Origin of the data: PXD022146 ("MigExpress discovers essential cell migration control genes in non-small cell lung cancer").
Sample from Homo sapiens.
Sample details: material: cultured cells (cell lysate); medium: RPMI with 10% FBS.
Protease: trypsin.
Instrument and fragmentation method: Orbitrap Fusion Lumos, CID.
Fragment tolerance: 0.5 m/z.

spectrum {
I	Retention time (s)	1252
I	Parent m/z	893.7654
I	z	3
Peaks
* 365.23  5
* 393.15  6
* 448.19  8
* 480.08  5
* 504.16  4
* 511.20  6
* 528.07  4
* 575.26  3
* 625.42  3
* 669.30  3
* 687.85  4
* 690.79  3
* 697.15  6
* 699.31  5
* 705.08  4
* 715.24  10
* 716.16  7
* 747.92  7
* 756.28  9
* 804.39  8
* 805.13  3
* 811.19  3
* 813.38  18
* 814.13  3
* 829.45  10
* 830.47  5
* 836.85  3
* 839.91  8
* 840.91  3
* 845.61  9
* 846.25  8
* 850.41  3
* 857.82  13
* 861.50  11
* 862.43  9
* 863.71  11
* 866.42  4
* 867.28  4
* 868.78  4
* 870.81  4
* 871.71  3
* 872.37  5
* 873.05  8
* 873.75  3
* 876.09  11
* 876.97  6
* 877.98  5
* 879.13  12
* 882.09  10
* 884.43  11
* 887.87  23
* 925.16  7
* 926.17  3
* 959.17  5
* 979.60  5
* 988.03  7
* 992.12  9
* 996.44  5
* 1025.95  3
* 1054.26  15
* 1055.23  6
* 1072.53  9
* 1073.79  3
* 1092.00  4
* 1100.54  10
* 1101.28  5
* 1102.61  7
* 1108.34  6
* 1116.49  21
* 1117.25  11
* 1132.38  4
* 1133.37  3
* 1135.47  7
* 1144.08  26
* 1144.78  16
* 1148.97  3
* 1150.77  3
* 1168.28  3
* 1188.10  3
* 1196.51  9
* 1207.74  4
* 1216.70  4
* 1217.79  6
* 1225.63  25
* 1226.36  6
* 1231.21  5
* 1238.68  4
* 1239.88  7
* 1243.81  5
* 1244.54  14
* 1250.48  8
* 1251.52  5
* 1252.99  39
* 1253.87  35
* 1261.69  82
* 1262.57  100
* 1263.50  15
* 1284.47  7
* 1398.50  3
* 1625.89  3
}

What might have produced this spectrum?
- (tmt)-YSGC(cam)GGNENNFTSK(tmt)QEC(cam)LR 99%

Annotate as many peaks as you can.
y3 +C(cam)LR = 448.19, y8 = 1250.48, y10++ +NF = 756.28, y11 +N = 1625.89, y11++ = 813.38, y15++ = 992.12, y17++ +GC(cam) = 1100.54, y18++ +S = 1144.08, b1 +(tmt)-Y = 393.15, b8 = 1054.26, b14++ = 988.03, b16++ +QE = 1116.49, b17++ +C(cam) = 1196.51, b18++ +L = 1252.99, y11-H2O++ = 804.39, a1 = 365.23, b11++ or y16+++ = 715.24, b18-NH3++ or b18-H2O++ = 1244.54, precursor-H2O+++ = 887.87, b8 13C = 1055.23, y8 13C = 1251.52

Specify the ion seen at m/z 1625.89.
Peak at m/z 1625.89, assigned y11: the last 11 residues (NNFTSKQECLR), charge 1+.